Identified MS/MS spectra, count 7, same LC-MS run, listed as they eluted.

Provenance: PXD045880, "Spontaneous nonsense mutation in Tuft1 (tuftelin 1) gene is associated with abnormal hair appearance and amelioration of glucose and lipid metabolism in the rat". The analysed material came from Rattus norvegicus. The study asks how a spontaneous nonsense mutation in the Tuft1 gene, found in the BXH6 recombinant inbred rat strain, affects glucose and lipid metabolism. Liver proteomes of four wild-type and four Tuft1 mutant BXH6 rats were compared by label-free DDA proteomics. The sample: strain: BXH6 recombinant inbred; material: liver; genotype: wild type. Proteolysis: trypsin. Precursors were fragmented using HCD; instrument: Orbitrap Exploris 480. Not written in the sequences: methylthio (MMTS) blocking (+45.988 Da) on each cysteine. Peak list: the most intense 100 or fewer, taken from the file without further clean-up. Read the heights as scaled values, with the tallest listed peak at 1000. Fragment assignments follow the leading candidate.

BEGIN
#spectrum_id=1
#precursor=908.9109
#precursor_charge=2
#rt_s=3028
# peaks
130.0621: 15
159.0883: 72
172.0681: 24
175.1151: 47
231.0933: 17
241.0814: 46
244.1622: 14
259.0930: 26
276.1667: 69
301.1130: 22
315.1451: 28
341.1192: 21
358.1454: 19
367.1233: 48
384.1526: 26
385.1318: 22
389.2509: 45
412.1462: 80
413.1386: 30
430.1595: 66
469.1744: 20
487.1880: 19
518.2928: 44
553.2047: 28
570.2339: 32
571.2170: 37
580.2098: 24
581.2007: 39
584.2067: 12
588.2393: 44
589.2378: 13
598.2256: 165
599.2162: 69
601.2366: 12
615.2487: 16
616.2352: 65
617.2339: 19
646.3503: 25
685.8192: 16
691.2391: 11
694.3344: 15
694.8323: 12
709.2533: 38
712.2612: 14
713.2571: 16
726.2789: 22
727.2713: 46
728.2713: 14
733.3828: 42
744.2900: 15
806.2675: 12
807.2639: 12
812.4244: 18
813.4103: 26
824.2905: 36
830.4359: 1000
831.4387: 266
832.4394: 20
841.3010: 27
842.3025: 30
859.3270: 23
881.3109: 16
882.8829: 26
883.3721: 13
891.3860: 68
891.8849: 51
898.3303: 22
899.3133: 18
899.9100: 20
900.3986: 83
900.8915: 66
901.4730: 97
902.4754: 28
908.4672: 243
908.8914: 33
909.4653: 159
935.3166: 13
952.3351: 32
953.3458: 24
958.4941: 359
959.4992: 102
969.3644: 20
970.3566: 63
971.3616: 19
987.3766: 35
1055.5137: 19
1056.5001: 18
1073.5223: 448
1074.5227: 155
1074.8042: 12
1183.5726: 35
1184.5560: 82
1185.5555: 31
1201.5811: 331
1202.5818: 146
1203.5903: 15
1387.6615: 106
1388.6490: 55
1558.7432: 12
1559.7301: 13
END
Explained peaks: 276.17 y2+, 389.25 y3+, 518.29 y4+, 646.35 y5+, 733.38 y6+, 830.44 y7+, 901.47 y8+, 958.49 y9+, 1073.52 y10+, 1201.58 y11+, 1387.66 y12+, 694.33 y12++, 259.09 b2+, 430.16 b4+, 616.24 b5+, 744.29 b6+, 859.33 b7+, 987.38 b9+, 812.42 y7-H2O+, 813.41 y7-NH3+, 1055.51 y10-H2O+, 1056.50 y10-NH3+, 1183.57 y11-H2O+, 1184.56 y11-NH3+, 685.82 y12-NH3++, 241.08 b2-H2O+, 412.15 b4-H2O+, 598.23 b5-H2O+, 726.28 b6-H2O+, 727.27 b6-NH3+, 842.30 b7-NH3+, 898.33 b8-H2O+, 899.31 b8-NH3+, 969.36 b9-H2O+, 970.36 b9-NH3+, 588.24 a5+, 899.91 precursor-H2O++, 900.40 precursor-NH3++, 301.11 internal EGN, 315.15 internal WQ, 589.24 a5+ isotope, 617.23 b5+ isotope, 694.83 y12++ isotope, 728.27 b6-NH3+ isotope, 831.44 y7+ isotope, 832.44 y7+ 2nd isotope, 902.48 y8+ isotope, 959.50 y9+ isotope, 971.36 b9-NH3+ isotope, 1074.52 y10+ isotope, 1185.56 y11-NH3+ isotope, 1202.58 y11+ isotope, 1203.59 y11+ 2nd isotope
Peptide call: EEGNWQDGAPSQEITR
Conf.: 0.99
Formula: C75H113N23O30
Monoisotopic mass: 1815.8024 Da
Precursor mass error: +2.7 ppm

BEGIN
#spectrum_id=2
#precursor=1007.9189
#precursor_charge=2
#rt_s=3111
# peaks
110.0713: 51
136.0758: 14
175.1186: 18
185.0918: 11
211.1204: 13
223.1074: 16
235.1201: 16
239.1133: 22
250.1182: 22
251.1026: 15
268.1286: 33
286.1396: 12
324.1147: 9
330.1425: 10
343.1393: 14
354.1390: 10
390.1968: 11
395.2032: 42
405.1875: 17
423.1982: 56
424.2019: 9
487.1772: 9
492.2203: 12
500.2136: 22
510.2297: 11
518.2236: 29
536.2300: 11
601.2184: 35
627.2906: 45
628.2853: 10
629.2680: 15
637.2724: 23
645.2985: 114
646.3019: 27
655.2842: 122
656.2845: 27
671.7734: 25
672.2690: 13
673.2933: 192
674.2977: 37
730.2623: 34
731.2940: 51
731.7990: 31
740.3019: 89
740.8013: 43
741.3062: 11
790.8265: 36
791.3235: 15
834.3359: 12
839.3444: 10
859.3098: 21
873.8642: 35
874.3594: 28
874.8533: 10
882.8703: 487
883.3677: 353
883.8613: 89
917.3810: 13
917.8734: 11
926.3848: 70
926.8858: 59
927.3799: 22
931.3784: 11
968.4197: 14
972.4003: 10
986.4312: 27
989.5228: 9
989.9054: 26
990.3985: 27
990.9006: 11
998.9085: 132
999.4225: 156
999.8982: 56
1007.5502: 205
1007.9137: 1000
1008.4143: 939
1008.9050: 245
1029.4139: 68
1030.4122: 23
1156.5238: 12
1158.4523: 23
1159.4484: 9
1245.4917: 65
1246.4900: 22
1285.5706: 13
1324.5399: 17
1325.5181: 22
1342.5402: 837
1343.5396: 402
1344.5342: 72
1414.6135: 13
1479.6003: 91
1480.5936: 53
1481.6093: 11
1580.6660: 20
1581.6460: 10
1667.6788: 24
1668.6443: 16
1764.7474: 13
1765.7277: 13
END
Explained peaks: 175.12 y1+, 324.11 y2+, 487.18 y3+, 601.22 y4+, 730.26 y5+, 859.31 y6+, 972.40 y7+, 1029.41 y8+, 1158.45 y9+, 1245.49 y10+, 1342.54 y11+, 671.77 y11++, 1479.60 y12+, 740.30 y12++, 1580.67 y13+, 790.83 y13++, 1667.68 y14+, 834.34 y14++, 1764.75 y15+, 882.87 y15++, 926.38 y16++, 251.10 b2+, 536.23 b5+, 673.29 b6+, 986.43 b9+, 1156.52 b11+, 1285.57 b12+, 1414.61 b13+, 1324.54 y11-H2O+, 1325.52 y11-NH3+, 731.29 y12-H2O++, 873.86 y15-H2O++, 917.38 y16-H2O++, 330.14 b3-H2O+, 518.22 b5-H2O+, 655.28 b6-H2O+, 968.42 b9-H2O+, 223.11 a2+, 645.30 a6+, 998.91 precursor-H2O++, 1007.91 precursor++, 185.09 internal SP, 211.12 internal TH-CO, 235.12 internal HP, 239.11 internal TH, 268.13 internal PST-H2O, 286.14 internal PST, 423.20 internal PSTH, 110.07 H immonium, 136.08 Y immonium, 424.20 internal PSTH isotope, 646.30 a6+ isotope, 656.28 b6-H2O+ isotope, 672.27 y11++ isotope, 674.30 b6+ isotope, 731.80 y12-H2O++ isotope, 740.80 y12++ isotope, 741.31 y12++ 2nd isotope, 791.32 y13++ isotope, 874.36 y15-H2O++ isotope, 874.85 y15-H2O++ 2nd isotope, 883.37 y15++ isotope, 883.86 y15++ 2nd isotope, 926.89 y16++ isotope, 927.38 y16++ 2nd isotope, 1008.41 precursor++ isotope, 1030.41 y8+ isotope, 1159.45 y9+ isotope, 1246.49 y10+ isotope, 1343.54 y11+ isotope, 1344.53 y11+ 2nd isotope, 1480.59 y12+ isotope, 1481.61 y12+ 2nd isotope
Peptide call: YSPSTHPSEGLEENYCR
Conf.: 0.99
Formula: C84H123N23O31S2
Monoisotopic mass: 2013.8197 Da
Precursor mass error: +1.8 ppm

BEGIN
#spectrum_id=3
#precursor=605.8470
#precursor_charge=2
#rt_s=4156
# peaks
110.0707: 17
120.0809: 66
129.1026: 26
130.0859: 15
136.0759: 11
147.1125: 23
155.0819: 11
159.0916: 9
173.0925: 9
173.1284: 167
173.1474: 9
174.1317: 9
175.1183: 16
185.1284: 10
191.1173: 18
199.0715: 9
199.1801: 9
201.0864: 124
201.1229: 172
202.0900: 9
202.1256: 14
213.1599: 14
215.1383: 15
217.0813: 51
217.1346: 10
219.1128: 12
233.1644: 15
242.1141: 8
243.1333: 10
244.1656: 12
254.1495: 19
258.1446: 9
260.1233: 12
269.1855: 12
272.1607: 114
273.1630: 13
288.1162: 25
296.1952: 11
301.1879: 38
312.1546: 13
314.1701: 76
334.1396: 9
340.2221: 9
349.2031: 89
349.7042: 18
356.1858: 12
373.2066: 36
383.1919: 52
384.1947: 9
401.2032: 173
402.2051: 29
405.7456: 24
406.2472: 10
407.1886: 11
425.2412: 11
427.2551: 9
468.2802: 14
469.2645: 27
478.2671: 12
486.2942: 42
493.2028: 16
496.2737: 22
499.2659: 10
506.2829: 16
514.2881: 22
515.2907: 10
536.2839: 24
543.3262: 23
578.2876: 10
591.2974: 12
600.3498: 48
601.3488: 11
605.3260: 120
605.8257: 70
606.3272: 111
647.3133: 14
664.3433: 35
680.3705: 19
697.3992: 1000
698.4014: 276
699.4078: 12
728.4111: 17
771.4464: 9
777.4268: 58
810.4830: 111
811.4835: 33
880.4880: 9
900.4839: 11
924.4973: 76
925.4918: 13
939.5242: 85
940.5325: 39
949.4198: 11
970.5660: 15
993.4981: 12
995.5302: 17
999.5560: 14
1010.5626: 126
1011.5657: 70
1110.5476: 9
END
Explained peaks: 175.12 y1+, 543.33 y5+, 600.35 y6+, 697.40 y7+, 349.20 y7++, 810.48 y8+, 405.75 y8++, 939.52 y9+, 1010.56 y10+, 201.12 b2+, 272.16 b3+, 401.20 b4+, 514.29 b5+, 680.37 y7-NH3+, 254.15 b3-H2O+, 383.19 b4-H2O+, 496.27 b5-H2O+, 173.13 a2+, 244.17 a3+, 373.21 a4+, 486.29 a5+, 155.08 internal PG, 173.09 internal AE-CO, 185.13 internal LA, 201.09 internal AE, 215.14 internal TL, 243.13 internal EL, 314.17 internal LAE, 427.26 internal LAEL, 174.13 a2+ isotope, 202.09 internal AE isotope, 202.13 b2+ isotope, 273.16 b3+ isotope, 349.70 y7++ isotope, 384.19 b4-H2O+ isotope, 402.21 b4+ isotope, 406.25 y8++ isotope, 515.29 b5+ isotope, 601.35 y6+ isotope, 698.40 y7+ isotope, 699.41 y7+ 2nd isotope, 811.48 y8+ isotope, 940.53 y9+ isotope, 1011.57 y10+ isotope
Peptide call: SLAELPGPGTLR
Conf.: 0.99
Formula: C53H91N15O17
Monoisotopic mass: 1209.6717 Da
Precursor mass error: +6.4 ppm

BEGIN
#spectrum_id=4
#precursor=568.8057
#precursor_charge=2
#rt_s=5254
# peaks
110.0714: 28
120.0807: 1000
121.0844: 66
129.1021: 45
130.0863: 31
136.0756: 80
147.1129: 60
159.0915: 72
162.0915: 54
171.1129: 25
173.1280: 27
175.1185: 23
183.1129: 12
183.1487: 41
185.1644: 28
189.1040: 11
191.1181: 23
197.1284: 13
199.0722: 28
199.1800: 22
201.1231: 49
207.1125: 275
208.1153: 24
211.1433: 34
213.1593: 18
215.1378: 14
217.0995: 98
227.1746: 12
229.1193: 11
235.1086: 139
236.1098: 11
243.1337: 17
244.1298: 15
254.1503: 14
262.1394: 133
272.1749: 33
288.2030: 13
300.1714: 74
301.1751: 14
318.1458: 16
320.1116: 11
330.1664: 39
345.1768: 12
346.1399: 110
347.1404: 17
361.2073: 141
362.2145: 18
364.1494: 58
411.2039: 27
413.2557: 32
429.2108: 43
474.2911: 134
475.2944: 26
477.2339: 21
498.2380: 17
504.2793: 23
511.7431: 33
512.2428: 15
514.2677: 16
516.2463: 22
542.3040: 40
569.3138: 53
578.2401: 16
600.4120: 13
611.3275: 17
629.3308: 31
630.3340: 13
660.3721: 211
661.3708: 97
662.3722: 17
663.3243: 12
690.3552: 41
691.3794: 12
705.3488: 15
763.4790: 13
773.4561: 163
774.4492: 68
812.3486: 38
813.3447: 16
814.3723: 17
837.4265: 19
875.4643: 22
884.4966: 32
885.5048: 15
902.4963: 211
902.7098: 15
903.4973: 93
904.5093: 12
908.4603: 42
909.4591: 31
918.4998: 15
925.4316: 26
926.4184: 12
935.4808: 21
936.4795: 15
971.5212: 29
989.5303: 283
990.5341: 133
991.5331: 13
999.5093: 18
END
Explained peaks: 147.11 y1+, 262.14 y2+, 361.21 y3+, 474.29 y4+, 660.37 y5+, 773.46 y6+, 902.50 y7+, 989.53 y8+, 235.11 b2+, 364.15 b3+, 477.23 b4+, 875.46 b7+, 129.10 y1-H2O+, 130.09 y1-NH3+, 244.13 y2-H2O+, 884.50 y7-H2O+, 971.52 y8-H2O+, 217.10 b2-H2O+, 346.14 b3-H2O+, 207.11 a2+, 185.16 internal LV-CO, 213.16 internal LV, 215.14 internal EL-CO, 243.13 internal EL, 272.17 internal LW-CO, 300.17 internal LW, 330.17 internal SEL, 411.20 internal ELW-H2O, 413.26 internal LWL, 429.21 internal ELW, 514.27 internal WLVD, 516.25 internal SELW, 120.08 F immonium, 159.09 W immonium, 121.08 F immonium isotope, 208.12 a2+ isotope, 236.11 b2+ isotope, 301.18 internal LW isotope, 347.14 b3-H2O+ isotope, 362.21 y3+ isotope, 475.29 y4+ isotope, 661.37 y5+ isotope, 662.37 y5+ 2nd isotope, 885.50 y7-H2O+ isotope, 903.50 y7+ isotope, 990.53 y8+ isotope, 991.53 y8+ 2nd isotope
Peptide call: FSELWLVDK
Conf.: 0.99
Formula: C55H81N11O15
Monoisotopic mass: 1135.5914 Da
Precursor mass error: +4.8 ppm

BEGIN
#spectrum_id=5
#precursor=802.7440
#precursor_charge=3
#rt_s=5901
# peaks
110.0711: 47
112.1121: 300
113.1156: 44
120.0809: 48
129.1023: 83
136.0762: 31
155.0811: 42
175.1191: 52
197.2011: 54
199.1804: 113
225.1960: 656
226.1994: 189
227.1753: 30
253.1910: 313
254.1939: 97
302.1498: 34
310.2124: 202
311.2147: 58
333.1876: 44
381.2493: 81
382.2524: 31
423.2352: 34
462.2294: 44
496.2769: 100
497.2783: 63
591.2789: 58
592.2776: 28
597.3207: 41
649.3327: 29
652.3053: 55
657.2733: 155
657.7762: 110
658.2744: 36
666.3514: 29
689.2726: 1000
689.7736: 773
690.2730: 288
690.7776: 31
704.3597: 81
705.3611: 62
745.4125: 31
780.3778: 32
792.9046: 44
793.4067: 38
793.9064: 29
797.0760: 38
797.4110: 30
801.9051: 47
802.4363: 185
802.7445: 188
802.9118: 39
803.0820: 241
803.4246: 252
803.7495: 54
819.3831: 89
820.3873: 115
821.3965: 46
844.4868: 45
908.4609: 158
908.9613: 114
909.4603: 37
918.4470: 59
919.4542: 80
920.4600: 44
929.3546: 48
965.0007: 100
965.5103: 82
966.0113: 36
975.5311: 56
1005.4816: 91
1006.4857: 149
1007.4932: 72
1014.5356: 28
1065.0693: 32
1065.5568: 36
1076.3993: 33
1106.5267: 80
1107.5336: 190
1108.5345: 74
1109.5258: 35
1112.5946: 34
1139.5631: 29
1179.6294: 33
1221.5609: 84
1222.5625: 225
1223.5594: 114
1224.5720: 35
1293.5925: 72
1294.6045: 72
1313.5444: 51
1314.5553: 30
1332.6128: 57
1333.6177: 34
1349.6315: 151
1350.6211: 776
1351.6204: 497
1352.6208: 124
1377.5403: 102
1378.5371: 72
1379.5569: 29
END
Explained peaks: 175.12 y1+, 745.41 y6+, 844.49 y7+, 975.53 y8+, 1112.59 y9+, 649.33 y11++, 908.46 y17++, 965.00 y18++, 1014.54 y19++, 1065.07 y20++, 1139.56 y21++, 1107.53 b21-H2O++, 797.08 precursor-NH3+++, 802.74 precursor+++, 110.07 H immonium, 120.08 F immonium, 797.41 precursor-NH3+++ isotope, 803.08 precursor+++ isotope, 908.96 y17++ isotope, 909.46 y17++ 2nd isotope, 965.51 y18++ isotope, 966.01 y18++ 2nd isotope
Peptide call: KCTVIGGSGFLGQHMVEQLLSR
Conf.: 0.90
Formula: C103H172N30O30S3
Monoisotopic mass: 2405.2018 Da
Precursor mass error: +3.5 ppm
Probable second peptide in the scan: IIPGFM(+15.99)CQGGDFTR, 2+, precursor 802.36. Ions: 227.18 b2+, 381.25 b4+, 423.24 y3+, 652.31 y6+, 1076.40 y9+, 1377.54 y12+

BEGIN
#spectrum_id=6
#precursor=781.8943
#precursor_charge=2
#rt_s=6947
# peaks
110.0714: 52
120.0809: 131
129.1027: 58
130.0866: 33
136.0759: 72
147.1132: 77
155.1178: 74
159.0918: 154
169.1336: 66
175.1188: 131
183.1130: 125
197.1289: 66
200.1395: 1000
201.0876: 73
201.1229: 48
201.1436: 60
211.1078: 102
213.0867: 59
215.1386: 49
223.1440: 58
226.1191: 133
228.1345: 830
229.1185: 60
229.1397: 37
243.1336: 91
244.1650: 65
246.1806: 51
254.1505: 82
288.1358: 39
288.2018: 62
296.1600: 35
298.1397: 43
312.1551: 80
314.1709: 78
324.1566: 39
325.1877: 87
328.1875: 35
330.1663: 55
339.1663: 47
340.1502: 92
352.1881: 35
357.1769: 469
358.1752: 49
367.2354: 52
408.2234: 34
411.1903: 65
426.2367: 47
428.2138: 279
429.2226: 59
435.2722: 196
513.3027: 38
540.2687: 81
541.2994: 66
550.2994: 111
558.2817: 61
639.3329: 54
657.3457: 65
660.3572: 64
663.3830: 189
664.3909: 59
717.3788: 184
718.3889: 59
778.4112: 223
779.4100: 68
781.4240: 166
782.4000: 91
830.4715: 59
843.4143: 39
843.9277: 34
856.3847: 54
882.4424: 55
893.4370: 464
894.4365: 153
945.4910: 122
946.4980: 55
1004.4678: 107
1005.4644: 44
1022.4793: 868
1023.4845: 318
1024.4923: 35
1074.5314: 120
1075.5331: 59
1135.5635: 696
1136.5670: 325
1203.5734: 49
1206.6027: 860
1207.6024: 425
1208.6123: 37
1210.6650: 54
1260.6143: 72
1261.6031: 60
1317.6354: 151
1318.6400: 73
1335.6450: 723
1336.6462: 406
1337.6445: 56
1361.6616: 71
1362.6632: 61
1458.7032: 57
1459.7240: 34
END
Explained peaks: 175.12 y1+, 288.20 y2+, 435.27 y3+, 550.30 y4+, 663.38 y5+, 778.41 y6+, 893.44 y7+, 1022.48 y8+, 1135.56 y9+, 1206.60 y10+, 1335.65 y11+, 228.13 b2+, 357.18 b3+, 428.21 b4+, 541.30 b5+, 1004.47 y8-H2O+, 1317.64 y11-H2O+, 211.11 b2-NH3+, 339.17 b3-H2O+, 340.15 b3-NH3+, 411.19 b4-NH3+, 200.14 a2+, 513.30 a5+, 201.09 internal EA, 201.12 internal DL-CO, 215.14 internal LE-CO, 229.12 internal DL, 243.13 internal LE, 296.16 internal LEA-H2O, 314.17 internal LEA, 120.08 F immonium, 201.14 a2+ isotope, 229.14 b2+ isotope, 664.39 y5+ isotope, 779.41 y6+ isotope, 894.44 y7+ isotope, 1005.46 y8-H2O+ isotope, 1023.48 y8+ isotope, 1024.49 y8+ 2nd isotope, 1136.57 y9+ isotope, 1207.60 y10+ isotope, 1208.61 y10+ 2nd isotope, 1318.64 y11-H2O+ isotope, 1336.65 y11+ isotope, 1337.64 y11+ 2nd isotope
Peptide call: NLEALEDDLDFLR
Conf.: 0.99
Formula: C68H107N17O25
Monoisotopic mass: 1561.7624 Da
Precursor mass error: +7.4 ppm

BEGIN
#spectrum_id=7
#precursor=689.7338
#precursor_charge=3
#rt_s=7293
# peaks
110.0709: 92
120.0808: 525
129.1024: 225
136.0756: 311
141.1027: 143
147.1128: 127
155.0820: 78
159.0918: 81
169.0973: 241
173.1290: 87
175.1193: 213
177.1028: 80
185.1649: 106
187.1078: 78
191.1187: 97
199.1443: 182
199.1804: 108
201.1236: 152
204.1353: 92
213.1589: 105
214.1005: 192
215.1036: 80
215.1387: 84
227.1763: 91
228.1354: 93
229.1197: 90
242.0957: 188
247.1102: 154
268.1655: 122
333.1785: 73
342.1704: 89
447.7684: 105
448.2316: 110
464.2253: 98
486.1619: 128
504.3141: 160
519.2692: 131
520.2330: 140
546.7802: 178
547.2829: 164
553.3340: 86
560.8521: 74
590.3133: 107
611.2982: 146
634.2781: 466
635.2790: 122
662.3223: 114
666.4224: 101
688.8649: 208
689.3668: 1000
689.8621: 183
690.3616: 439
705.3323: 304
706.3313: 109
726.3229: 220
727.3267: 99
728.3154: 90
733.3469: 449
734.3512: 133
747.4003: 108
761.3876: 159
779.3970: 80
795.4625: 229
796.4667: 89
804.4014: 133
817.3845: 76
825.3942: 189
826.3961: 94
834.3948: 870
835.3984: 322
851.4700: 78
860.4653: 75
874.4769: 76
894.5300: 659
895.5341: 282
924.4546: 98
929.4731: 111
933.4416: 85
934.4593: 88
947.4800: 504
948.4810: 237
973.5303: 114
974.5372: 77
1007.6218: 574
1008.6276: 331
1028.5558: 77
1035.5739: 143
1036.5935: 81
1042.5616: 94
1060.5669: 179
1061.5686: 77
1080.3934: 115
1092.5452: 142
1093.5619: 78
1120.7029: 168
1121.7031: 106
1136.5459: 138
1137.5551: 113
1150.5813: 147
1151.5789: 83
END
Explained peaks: 175.12 y1+, 520.23 y4+, 634.28 y5+, 733.35 y6+, 834.39 y7+, 947.48 y8+, 1060.57 y9+, 229.12 b2+, 795.46 b7+, 894.53 b8+, 447.77 b8++, 1007.62 b9+, 504.31 b9++, 1120.70 b10+, 560.85 b10++, 929.47 y8-H2O+, 1042.56 y9-H2O+, 333.18 b6-NH3++, 201.12 a2+, 635.28 y5+ isotope, 734.35 y6+ isotope, 796.47 b7+ isotope, 835.40 y7+ isotope, 895.53 b8+ isotope, 948.48 y8+ isotope, 1008.63 b9+ isotope, 1061.57 y9+ isotope, 1121.70 b10+ isotope
Peptide call: DLLKPDLVLLLTVNSEER
Conf.: 0.99
Formula: C92H159N23O30
Monoisotopic mass: 2066.1623 Da
Precursor mass error: +8.3 ppm